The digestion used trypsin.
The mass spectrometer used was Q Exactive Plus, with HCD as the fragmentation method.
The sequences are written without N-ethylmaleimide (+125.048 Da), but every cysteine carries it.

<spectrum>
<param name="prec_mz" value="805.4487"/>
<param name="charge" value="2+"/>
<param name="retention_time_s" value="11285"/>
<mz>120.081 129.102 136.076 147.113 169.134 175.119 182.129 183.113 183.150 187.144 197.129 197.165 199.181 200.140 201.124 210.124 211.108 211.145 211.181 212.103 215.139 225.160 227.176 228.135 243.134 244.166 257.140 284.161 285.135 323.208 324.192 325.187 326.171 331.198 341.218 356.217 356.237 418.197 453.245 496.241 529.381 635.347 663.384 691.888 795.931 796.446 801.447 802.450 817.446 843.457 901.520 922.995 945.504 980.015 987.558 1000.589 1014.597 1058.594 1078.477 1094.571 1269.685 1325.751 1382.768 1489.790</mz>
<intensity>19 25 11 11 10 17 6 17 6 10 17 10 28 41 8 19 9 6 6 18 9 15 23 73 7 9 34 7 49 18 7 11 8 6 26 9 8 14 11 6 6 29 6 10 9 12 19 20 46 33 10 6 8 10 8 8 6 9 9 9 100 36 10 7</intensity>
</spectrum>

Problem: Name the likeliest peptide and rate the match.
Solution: QVIPNLQPLFESPK (prob. 99%)

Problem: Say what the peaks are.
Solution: 147.11 -> y(1); 244.17 -> y(2); 331.20 -> y(3); 817.45 -> y(7); 945.50 -> y(8); 1058.59 -> y(9); 1269.69 -> y(11); 635.35 -> y(11)++; 1382.77 -> y(12); 691.89 -> y(12)++; 228.14 -> b(2); 341.22 -> b(3); 129.10 -> y(1)-H2O; 210.12 -> b(2)-H2O; 211.11 -> b(2)-NH3; 323.21 -> b(3)-H2O; 324.19 -> b(3)-NH3; 200.14 -> a(2); 796.45 -> prec-H2O++; 183.15 -> int. IP-CO; 211.15 -> int. IP; 212.10 -> int. PN; 325.19 -> int. IPN; 453.25 -> int. PNLQ; 663.38 -> int. PNLQPL; 120.08 -> immonium F

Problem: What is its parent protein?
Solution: Integrator complex subunit 3 (IntS3, Q7PLS8), residues 444 to 457.

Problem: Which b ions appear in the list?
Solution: b2 and b3.

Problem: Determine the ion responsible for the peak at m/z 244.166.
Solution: The identity of the m/z 244.166 peak is y(2): the last 2 residues (PK), charge 1+.

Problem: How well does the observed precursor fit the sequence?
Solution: The calculated m/z is 805.4510, so the error is -2.9 ppm.